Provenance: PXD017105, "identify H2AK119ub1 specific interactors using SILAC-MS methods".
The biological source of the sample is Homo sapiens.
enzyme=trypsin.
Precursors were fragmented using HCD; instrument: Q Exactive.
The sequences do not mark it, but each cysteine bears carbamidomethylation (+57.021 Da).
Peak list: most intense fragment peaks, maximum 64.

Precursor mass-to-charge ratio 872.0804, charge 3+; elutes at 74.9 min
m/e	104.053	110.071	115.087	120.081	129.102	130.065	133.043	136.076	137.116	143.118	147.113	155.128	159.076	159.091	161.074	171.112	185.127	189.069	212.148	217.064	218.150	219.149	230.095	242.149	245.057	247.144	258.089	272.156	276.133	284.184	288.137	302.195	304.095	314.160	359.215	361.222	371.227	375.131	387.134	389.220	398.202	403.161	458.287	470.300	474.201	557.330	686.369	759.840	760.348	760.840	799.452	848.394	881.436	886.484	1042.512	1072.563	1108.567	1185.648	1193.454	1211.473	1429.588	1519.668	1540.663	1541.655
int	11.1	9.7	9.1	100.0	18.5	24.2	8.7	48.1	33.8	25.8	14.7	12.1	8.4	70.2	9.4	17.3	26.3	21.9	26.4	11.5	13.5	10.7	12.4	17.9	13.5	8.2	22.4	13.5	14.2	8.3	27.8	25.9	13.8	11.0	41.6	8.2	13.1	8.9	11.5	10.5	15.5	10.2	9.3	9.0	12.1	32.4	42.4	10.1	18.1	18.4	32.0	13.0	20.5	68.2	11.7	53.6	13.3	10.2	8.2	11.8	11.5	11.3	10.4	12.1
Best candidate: SGEYLHNCSYFALWSLESVVSR[+10.0083]
ID confidence: almost certain
Formula: C111[13C]6H170N26[15N]4O36S; Calculated mass: 2613.2197 Da; Intensity explained: 44%; Neutral mass: 2613.219 Da; Order not shown by the fragments: S1-Y10, F11-A12
Fragment matches: imm. H at 110.071; imm. F at 120.081; imm. C(cam) at 133.043; imm. Y at 136.076; imm. W at 159.091; y1 at 185.127; y2 at 272.156; y3 at 371.227; y4 at 470.300; y5 at 557.330; y6 at 686.369; y7 at 799.452; y8 at 886.484; y9 at 1072.563; y10 at 1185.648; b10-H2O at 1193.454; b10 at 1211.473; b12 at 1429.588